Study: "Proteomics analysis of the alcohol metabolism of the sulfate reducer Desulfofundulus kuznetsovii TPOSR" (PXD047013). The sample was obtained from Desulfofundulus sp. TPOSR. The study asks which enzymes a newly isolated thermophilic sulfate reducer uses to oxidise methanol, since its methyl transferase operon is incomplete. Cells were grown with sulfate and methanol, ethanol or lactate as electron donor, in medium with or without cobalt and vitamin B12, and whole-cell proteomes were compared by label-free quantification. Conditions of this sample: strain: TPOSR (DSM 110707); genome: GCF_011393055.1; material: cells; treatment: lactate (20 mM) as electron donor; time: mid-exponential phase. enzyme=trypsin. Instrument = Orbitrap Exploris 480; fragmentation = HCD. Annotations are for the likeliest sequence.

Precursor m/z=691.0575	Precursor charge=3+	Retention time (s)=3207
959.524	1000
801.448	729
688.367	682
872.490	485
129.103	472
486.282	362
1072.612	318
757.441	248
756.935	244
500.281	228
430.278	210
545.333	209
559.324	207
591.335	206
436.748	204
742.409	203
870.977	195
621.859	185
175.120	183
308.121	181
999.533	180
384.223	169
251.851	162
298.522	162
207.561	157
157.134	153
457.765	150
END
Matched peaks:
175.120,y1 +R
430.278,y4 +ALA
559.324,y5 +E
688.367,y6 +E
801.448,y7 +I
872.490,y8 +A
436.748,y8(2+)
959.524,y9 +S
1072.612,y10 +L
621.859,y12(2+) +AV
742.409,b7
500.281,b10(2+) +SAV
591.335,b12-H2O(2+)
Peptide candidates:
1) KDAEKAVSAVLSAIEEALAR (high)
PTMs: none | Formula: C89H155N25O31 | Theoretical neutral mass: 2070.1321 Da | Mass error: +9.0 ppm | Bonds covered: 10 of 19 | From protein: DNA-binding protein HU-beta (SAMN02745219_01013, A0A1M6DV52) | Location: 19-38 | Residues the ladder does not order: K1-V7, A9-V10, A17-A19